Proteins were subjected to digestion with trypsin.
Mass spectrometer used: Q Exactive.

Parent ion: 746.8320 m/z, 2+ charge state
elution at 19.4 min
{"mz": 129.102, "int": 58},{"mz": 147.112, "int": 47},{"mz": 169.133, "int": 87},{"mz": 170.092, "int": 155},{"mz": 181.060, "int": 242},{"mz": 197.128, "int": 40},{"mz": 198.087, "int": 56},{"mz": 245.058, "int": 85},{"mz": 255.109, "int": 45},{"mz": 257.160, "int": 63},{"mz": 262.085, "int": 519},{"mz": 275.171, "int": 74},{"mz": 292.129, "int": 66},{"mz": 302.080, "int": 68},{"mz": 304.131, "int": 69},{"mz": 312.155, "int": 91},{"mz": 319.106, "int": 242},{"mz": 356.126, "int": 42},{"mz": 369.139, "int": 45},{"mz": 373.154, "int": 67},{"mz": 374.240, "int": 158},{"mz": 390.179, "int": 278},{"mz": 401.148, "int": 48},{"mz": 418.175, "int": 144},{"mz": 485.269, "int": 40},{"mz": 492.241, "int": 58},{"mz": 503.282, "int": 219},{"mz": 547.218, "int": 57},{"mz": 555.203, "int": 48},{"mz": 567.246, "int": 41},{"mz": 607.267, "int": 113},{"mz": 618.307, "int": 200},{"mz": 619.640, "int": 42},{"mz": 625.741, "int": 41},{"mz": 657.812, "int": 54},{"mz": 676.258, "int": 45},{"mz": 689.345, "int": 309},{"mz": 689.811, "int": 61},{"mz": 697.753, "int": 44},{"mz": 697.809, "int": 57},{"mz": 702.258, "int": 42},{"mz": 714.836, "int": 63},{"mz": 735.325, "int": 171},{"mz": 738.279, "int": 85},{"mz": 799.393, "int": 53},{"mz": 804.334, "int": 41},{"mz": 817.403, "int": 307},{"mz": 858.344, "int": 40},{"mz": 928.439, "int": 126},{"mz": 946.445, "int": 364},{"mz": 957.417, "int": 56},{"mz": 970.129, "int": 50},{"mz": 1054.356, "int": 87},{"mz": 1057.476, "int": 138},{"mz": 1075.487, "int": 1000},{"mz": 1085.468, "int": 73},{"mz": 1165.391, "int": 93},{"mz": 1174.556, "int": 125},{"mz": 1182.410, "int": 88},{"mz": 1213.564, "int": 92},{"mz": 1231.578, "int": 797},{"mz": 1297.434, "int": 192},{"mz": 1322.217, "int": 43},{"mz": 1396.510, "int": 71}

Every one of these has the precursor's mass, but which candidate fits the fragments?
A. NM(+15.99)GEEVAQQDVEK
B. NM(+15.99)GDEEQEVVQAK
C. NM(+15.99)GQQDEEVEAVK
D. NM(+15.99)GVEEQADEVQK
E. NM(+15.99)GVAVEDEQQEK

D (NM(+15.99)GVEEQADEVQK).

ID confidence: 99%
Ions assigned:
| m/z | ion |
|---|---|
| 129.102 | y1-H2O |
| 147.112 | y1 |
| 198.087 | b2-CH4SO |
| 245.058 | b2-NH3 |
| 255.109 | b3-CH4SO |
| 257.160 | y2-H2O |
| 262.085 | b2 |
| 275.171 | y2 |
| 302.080 | b3-NH3 |
| 304.131 | M(+15.99)GV internal |
| 319.106 | b3 |
| 374.240 | y3 |
| 390.179 | a4 |
| 401.148 | b4-NH3 |
| 418.175 | b4 |
| 485.269 | y4-H2O |
| 503.282 | y4 |
| 547.218 | b5 |
| 618.307 | y5 |
| 657.812 | y12-CH4SO(2+) |
| 676.258 | b6 |
| 689.345 | y6 |
| 689.811 | y12(2+) |
| 714.836 | p-CH4SO(2+) |
| 799.393 | y7-H2O |
| 817.403 | y7 |
| 928.439 | y8-H2O |
| 946.445 | y8 |
| 1057.476 | y9-H2O |
| 1075.487 | y9 |
| 1174.556 | y10 |
| 1213.564 | y11-H2O |
| 1231.578 | y11 |